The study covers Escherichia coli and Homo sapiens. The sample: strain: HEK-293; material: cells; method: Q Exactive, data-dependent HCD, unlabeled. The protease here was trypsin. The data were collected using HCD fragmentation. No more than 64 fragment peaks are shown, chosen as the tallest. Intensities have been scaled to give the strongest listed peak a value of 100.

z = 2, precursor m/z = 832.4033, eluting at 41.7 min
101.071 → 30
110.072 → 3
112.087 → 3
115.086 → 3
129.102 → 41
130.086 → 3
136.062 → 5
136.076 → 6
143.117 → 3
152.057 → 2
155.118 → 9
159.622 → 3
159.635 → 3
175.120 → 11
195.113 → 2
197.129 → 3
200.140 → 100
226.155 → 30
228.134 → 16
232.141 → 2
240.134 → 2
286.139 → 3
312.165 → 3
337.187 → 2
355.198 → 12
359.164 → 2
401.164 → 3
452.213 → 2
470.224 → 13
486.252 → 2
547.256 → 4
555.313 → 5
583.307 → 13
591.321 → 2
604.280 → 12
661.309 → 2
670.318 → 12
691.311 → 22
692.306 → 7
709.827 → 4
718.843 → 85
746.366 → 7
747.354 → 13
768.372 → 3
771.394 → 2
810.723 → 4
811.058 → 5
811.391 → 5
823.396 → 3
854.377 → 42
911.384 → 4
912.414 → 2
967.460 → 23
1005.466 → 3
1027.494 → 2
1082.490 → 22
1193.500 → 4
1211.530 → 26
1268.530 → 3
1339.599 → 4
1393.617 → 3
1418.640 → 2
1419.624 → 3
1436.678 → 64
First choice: (+57.02)-AVPKEDIYSGGGGGGSR
How sure: highly likely
PTMs: carbamidomethylation on the N-terminus
Elemental formula: C69H110N22O26
Mass error: -2.5 ppm
Matched intensity: 76%
Backbone bonds with an ion: 11 of 16
Source protein: Heterogeneous nuclear ribonucleoprotein A0 (HNRNPA0, Q13151)
Precursor neutral mass: 1662.792 Da
Order taken from the database: G11-S16
Identified fragments: y1 175.120, y7 547.256, y8 604.280, y9 691.311, y10 854.377, y11 967.460, y12 1082.490, y13 1211.530, y14^2+ 670.318, y15 1436.678, y15^2+ 718.843, y16^2+ 768.372, b2 228.134, y4-NH3 359.164, y14-H2O^2+ 661.309, a1 101.071, a2 200.140, parent-H2O^2+ 823.396, internal-VP 197.129, internal-PK 226.155, internal-PKE-H2O 337.187, internal-PKE 355.198, internal-PKED 470.224, internal-PKEDI 583.307, R-NH3 immonium 112.087, Y immonium 136.076